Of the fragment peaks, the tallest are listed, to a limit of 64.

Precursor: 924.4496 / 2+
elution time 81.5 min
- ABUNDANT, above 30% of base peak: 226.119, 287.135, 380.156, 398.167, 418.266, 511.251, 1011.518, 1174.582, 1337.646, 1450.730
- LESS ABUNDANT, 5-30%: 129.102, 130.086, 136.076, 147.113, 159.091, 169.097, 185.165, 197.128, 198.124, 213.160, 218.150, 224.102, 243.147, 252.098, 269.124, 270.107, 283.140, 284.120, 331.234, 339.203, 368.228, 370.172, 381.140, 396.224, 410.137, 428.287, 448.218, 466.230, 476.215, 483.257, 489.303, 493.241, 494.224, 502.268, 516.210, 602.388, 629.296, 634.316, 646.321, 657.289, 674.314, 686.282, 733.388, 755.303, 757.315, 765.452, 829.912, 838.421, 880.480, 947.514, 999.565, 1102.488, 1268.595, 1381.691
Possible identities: {"DGPQLYYMDYLASIAK": 0.99}
Molecular formula: C85H126N18O26S; Error: +1.9 ppm; Matched intensity: 74%; Bond coverage: 14 of 15; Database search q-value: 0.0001; Protein match: Proteasome subunit beta (PSYICH_LOCUS4045, A0A9P0CL60)
Assignments: 129.102 y1-H2O, 130.086 y1-NH3, 136.076 imm. Y, 147.113 y1, 198.124 internal-PQ-CO, 218.150 y2, 226.119 internal-PQ, 252.098 b3-H2O, 270.107 b3, 283.140 internal-GPQ, 331.234 y3, 339.203 internal-PQL, 370.172 a4, 380.156 b4-H2O, 381.140 b4-NH3, 396.224 internal-GPQL, 398.167 b4, 410.137 internal-YMD, 418.266 y4, 483.257 a5, 489.303 y5, 493.241 b5-H2O, 494.224 b5-NH3, 502.268 internal-PQLY, 511.251 b5, 602.388 y6, 646.321 a6, 657.289 b6-NH3, 674.314 b6, 765.452 y7, 829.912 y14-NH3^2, 838.421 y14^2, 880.480 y8, 1011.518 y9, 1174.582 y10, 1337.646 y11, 1450.730 y12

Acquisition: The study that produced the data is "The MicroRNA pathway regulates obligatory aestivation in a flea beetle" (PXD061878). Material from Psylliodes chrysocephalus was analysed. Sample details: material: whole body, adult females (pool of 4). Digestion was done with trypsin. The instrument was Q Exactive, and the fragmentation method was HCD.